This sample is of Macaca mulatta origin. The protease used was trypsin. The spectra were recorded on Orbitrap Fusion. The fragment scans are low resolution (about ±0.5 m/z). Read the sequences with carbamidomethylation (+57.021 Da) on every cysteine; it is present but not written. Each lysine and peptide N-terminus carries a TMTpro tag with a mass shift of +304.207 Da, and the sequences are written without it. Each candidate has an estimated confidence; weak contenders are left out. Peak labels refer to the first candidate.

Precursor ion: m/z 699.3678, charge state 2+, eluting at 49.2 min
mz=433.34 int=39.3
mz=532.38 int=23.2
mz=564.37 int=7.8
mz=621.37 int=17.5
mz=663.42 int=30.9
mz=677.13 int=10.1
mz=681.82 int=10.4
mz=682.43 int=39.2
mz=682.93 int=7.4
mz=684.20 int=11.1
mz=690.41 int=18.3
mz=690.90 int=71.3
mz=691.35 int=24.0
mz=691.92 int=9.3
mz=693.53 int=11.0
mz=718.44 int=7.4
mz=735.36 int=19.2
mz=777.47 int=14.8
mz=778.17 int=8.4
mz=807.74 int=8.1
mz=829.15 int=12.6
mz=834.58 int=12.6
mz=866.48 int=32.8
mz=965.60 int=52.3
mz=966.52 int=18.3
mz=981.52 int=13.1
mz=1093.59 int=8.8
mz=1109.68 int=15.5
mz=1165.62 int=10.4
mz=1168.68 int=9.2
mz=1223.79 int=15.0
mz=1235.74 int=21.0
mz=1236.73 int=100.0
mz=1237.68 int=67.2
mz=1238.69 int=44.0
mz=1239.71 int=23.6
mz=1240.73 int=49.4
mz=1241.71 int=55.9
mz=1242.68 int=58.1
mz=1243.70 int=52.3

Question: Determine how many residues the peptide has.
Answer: 9 residues in total.

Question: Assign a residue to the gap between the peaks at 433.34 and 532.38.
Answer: The gap equals 99.04 and corresponds to valine (V), which has a residue mass of 99.07.

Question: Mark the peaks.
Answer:
433.34 → b1+
532.38 → b2+
564.37 → y4+
621.37 → y5+
663.42 → b3+
690.41 → precursor-H2O++
718.44 → y6-NH3+
735.36 → y6+
777.47 → b4+
834.58 → b5+
866.48 → y7+
965.60 → y8+
966.52 → y8+ 13C
981.52 → b6+
1109.68 → b7+
1223.79 → b8+

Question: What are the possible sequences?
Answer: QVMNGFQNR - 0.99